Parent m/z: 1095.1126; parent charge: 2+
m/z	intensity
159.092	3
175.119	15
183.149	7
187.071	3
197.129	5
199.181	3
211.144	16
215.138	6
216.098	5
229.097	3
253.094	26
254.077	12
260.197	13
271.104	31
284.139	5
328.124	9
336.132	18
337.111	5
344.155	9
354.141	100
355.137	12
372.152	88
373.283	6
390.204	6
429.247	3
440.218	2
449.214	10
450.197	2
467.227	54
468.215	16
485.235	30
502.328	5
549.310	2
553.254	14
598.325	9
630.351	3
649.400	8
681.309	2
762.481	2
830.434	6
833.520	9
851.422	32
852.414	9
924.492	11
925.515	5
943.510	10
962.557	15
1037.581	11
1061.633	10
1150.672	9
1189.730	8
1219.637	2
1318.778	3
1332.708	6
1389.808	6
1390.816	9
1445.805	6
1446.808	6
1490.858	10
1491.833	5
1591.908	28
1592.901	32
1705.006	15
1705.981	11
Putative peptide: [Acetyl]-NNTLITTAEKVEALFELIK
Posterior probability: 90%
Mods: acetylation on the N-terminus | Precursor error: +5.3 ppm | Explained intensity: 67% | Backbone bonds with an ion: 16 of 18 | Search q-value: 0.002
Identified fragments:
* 216.098 = internal-NT
* 253.094 = b2-H2O
* 254.077 = b2-NH3
* 260.197 = y2
* 271.104 = b2
* 344.155 = a3
* 354.141 = b3-H2O
* 372.152 = b3
* 373.283 = y3
* 390.204 = internal-LFE
* 467.227 = b4-H2O
* 468.215 = b4-NH3
* 485.235 = b4
* 502.328 = y4
* 598.325 = b5
* 649.400 = y5
* 762.481 = y6
* 833.520 = y7
* 962.557 = y8
* 1061.633 = y9
* 1189.730 = y10
* 1318.778 = y11
* 1389.808 = y12
* 1390.816 = y12 iso1
* 1490.858 = y13
* 1591.908 = y14
* 1592.901 = y14 iso1
* 1705.006 = y15

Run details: organism=Arabidopsis thaliana. The sample: strain: Col-0; material: roots; treatment: naphthyl acetic acid; dose: 5 µM; time: 3 days after treatment (17 days growth); medium: 0.3x Murashige and Skoog, 1% sucrose, liquid; extract: anti-GFP co-immunoprecipitation of crosslinked microsomes. The sample was digested using trypsin. Mass spectrometer: Q Exactive.